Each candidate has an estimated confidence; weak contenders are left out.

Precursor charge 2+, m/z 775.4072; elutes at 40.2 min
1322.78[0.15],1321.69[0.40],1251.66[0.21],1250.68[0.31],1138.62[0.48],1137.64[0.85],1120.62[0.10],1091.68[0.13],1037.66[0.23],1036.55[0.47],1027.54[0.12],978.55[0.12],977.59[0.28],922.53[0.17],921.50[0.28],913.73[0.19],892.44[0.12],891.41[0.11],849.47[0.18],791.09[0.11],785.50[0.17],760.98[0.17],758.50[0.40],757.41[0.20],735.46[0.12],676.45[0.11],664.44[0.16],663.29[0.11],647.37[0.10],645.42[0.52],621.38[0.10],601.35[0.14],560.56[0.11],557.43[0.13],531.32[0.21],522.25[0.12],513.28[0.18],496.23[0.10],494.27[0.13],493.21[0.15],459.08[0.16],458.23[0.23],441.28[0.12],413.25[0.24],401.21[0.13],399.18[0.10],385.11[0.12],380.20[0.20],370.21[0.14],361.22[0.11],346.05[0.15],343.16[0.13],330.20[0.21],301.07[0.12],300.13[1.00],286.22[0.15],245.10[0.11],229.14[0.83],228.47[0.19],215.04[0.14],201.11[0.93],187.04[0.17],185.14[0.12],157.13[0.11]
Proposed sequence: DIALTDYINGLDVK
P(correct): 0.99
Competing matches: n/a
Theoretical neutral mass: 1548.8035 Da | Bond coverage: 9 of 13 | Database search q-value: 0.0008 | Order taken from the database: D1-I2, G10-L11, D12-K14
Identified fragments: 201.11: a2 | 229.14: b2 | 300.13: b3 | 343.16: y3-H2O | 361.22: y3 | 413.25: b4 | 496.23: b5-H2O | 513.28: y5-H2O | 531.32: y5 | 601.35: a6 | 645.42: y6 | 758.50: y7 | 921.50: y8 | 922.53: y8 13C | 1036.55: y9 | 1037.66: y9 13C | 1137.64: y10 | 1138.62: y10 13C | 1250.68: y11 | 1251.66: y11 13C | 1321.69: y12 | 1322.78: y12 13C

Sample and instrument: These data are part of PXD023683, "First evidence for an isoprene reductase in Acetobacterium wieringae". The sample: organism: enrichment culture (Acetobacterium wieringae and Comamonas sp.); material: cells; medium: H2/bicarbonate minimal medium; treatment: no isoprene; time: 10 days. Proteins were proteolysed with trypsin. Instrument used: Orbitrap Fusion Lumos. Fragmentation used: HCD. MS2 resolution: low (0.5 m/z tolerance).